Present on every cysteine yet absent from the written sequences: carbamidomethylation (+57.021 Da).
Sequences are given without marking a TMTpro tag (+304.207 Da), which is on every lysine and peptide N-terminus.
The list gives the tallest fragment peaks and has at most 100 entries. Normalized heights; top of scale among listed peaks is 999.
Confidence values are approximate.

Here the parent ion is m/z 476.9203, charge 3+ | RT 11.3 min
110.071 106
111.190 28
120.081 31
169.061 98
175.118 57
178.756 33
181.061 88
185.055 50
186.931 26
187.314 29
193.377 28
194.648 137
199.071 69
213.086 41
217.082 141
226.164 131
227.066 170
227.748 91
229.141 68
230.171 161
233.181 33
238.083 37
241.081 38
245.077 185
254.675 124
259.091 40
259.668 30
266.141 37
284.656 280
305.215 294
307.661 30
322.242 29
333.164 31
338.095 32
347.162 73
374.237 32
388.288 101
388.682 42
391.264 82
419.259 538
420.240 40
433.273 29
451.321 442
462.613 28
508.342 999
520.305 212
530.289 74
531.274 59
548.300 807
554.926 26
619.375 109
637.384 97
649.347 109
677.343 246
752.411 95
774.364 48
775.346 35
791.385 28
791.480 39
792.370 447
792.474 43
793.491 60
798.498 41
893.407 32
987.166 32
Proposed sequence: NEEDEGK
Confidence: 99%
Other candidates: none
Share of listed intensity explained: 70%
Bonds covered: 6 of 6
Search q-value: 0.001
Protein match: Isoform 2 of Heterogeneous nuclear ribonucleoprotein D0 (HNRNPD, Q14103-2)
Taxon: Homo sapiens
Neutral mass: 1427.739 Da
Residues whose order the peaks leave open: none
Peak identities:
- y1, 451.321
- y1^2, 226.164
- y2, 508.342
- y2^2, 254.675
- y3, 637.384
- y4, 752.411
- b1, 419.259
- b2, 548.300
- b3, 677.343
- b4, 792.370
- y3-H2O, 619.375
- b2-H2O, 530.289
- b2-NH3, 531.274
- b4-H2O, 774.364
- b4-NH3, 775.346
- a1, 391.264
- a2, 520.305
- a3, 649.347
- int. ED-CO, 217.082
- int. ED-H2O, 227.066
- int. EE-H2O, 241.081
- int. ED, 245.077
- int. EE, 259.091
- tag ion, 305.215

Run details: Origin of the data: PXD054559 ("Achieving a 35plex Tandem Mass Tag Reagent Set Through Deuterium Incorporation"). Organism of origin: Homo sapiens. Conditions of this sample: material: cells. Cleavage enzyme: trypsin. The spectra were recorded with HCD fragmentation.